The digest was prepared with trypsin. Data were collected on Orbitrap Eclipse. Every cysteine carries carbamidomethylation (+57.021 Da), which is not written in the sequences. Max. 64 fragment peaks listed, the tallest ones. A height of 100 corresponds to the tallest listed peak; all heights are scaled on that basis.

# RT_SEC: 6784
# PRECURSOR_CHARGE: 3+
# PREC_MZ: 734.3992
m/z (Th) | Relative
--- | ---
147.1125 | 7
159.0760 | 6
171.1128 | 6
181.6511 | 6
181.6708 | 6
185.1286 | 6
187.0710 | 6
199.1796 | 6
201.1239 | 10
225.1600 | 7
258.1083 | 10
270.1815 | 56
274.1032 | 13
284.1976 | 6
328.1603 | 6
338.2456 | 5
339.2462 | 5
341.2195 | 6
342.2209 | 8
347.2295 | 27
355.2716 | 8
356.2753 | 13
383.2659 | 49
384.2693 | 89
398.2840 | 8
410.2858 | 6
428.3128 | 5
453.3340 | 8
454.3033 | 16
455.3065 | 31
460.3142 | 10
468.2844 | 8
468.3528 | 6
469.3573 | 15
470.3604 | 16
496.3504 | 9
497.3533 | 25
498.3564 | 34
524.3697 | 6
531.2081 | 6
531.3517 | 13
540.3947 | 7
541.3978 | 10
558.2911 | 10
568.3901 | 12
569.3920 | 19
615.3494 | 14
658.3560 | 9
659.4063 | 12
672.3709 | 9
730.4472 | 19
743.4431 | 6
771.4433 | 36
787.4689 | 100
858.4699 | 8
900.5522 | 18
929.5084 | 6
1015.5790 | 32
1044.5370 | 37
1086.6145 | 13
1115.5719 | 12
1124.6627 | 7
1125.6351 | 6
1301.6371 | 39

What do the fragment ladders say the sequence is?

In neutral form, the 3+ precursor at m/z 734.3992 has a mass of 2200.176 Da.

Take water plus a proton (19.018) as the start and read the y series from the C-terminus:
y1 147.1125: +128.0947 = K
y3 347.2295: +200.1170 = maybe L/I + S, or T + V; order not shown
y4 460.3142: +113.0847 = L/I
y5 531.3517: +71.0375 = A
y6 659.4063: +128.0546 = Q
y7 730.4472: +71.0409 = A
y8 787.4689: +57.0217 = G
y9 900.5522: +113.0833 = L/I
y10 1015.5790: +115.0268 = D
y11 1086.6145: +71.0355 = A
Subtract the last y ion from the whole peptide (MH+): 1114.57 = a gap, left open

b series | from N-terminus | start H+ (1.007):
b? 468.2844: +467.2771 = a gap, left open
b? 615.3494: +147.0650 = F
b? 672.3709: +57.0215 = G
b? 771.4433: +99.0724 = V
b? 858.4699: +87.0266 = S
b? 929.5084: +71.0385 = A
b? 1044.5370: +115.0286 = D
b? 1115.5719: +71.0349 = A
b? 1301.6371: +186.0652 = maybe W, or A + D, or E + G; order not shown

What the steps support is [gap 467.2771]FGVSADAADLGAQAL[gap 200.1170]K; they leave the rest open. L stands for leucine or isoleucine, which have the same mass.

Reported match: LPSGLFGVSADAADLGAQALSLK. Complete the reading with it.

The gap of 467.2771 is LPSGL, calculated 467.274.
The gap of 200.1170 is SL, calculated 200.116.
The whole peptide comes to 2200.174 Da, against 2200.176 measured.

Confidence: secure, 98%
Annotation: y1 at 147.11, y3 at 347.23, y4 at 460.31, y5 at 531.35, y6 at 659.41, y7 at 730.45, y8 at 787.47, y9 at 900.55, y10 at 1015.58, y11 at 1086.61, b5 at 468.28, b6 at 615.35, b7 at 672.37, b8 at 771.44, b9 at 858.47, b10 at 929.51, b11 at 1044.54, b12 at 1115.57, b14 at 1301.64, a3 at 270.18, a8 at 743.44, SA internal at 159.08, GL internal at 171.11, AL internal at 185.13, AD internal at 187.07, LS internal at 201.12, ADA internal at 258.11, SAD internal at 274.10, GAQA internal at 328.16